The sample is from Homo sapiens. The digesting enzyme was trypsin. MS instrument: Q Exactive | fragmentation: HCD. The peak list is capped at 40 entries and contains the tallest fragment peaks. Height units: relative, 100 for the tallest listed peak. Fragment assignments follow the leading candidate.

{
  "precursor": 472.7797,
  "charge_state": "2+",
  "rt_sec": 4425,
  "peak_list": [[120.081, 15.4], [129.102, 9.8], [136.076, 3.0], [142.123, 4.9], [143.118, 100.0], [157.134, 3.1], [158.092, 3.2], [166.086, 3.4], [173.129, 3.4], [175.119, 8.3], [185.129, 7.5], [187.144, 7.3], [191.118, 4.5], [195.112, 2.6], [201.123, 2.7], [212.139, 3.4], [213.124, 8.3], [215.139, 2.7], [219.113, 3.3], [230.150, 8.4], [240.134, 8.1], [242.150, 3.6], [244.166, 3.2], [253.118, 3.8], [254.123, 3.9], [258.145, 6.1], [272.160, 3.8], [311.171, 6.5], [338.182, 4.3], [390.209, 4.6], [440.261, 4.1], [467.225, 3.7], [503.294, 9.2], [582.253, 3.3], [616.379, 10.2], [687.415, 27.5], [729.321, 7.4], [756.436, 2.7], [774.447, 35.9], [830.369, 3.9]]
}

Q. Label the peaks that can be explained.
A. 175.119 y1; 390.209 y3; 503.294 y4; 616.379 y5; 687.415 y6; 774.447 y7; 258.145 b2; 158.092 y1-NH3; 756.436 y7-H2O; 240.134 b2-H2O; 311.171 b3-H2O; 143.118 a1; 230.150 a2; 157.134 internal AL-CO; 185.129 internal AL; 242.150 internal LQ; 272.160 internal SAL

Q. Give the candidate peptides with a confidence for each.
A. {"[Carbamidomethyl]-ISALLQSR": "85%", "anything else": "15%"}

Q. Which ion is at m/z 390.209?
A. m/z: 390.209 | Ion: y3 | Description: the last 3 residues (QSR), charge 1+